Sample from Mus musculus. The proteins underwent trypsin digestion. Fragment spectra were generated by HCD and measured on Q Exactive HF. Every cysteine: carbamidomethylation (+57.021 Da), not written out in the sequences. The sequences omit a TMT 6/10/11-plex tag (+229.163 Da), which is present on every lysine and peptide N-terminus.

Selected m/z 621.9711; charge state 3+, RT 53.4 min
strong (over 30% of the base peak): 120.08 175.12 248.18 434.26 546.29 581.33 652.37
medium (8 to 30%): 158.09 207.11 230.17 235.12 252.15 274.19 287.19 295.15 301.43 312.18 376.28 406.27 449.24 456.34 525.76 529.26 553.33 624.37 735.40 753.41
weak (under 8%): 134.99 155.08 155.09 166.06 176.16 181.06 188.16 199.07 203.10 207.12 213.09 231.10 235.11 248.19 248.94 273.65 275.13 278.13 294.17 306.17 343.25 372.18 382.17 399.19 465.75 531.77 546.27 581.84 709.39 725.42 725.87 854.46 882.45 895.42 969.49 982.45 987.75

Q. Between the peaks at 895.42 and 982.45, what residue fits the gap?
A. The observed gap, 87.03, agrees with the residue mass of serine (S), 87.03.

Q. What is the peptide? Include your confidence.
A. GFFATESSFDPHHR
ID confidence: 99%

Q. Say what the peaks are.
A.
175.12 y1 +R
312.18 y2 +H
449.24 y3 +H
546.29 y4 +P
273.65 y4 2+
895.42 y7 +SFD
982.45 y8 +S
287.19 b1 +G
434.26 b2 +F
581.33 b3 +F
652.37 b4 +A
753.41 b5 +T
882.45 b6 +E
969.49 b7 +S
158.09 y1-NH3
294.17 y2-H2O
295.15 y2-NH3
529.26 y4-NH3
735.40 b5-H2O
406.27 a2
553.33 a3
624.37 a4
725.42 a5
854.46 a6
203.10 int TE-CO
207.11 int SF-CO
207.12 int PH-CO
213.09 int DP
231.10 int TE
235.11 int SF
235.12 int PH
275.13 int HH
372.18 int PHH
120.08 Imm-F
230.17 intact tag

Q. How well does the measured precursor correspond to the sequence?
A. Computed m/z 621.9707, giving +0.6 ppm error.

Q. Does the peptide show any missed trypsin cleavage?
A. None were missed.

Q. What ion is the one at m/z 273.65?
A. The annotation at m/z 273.65 is y4 2+, which stands for the last 4 residues (PHHR), charge 2+.

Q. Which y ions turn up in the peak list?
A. y1, y2, y3, y4, y7 and y8.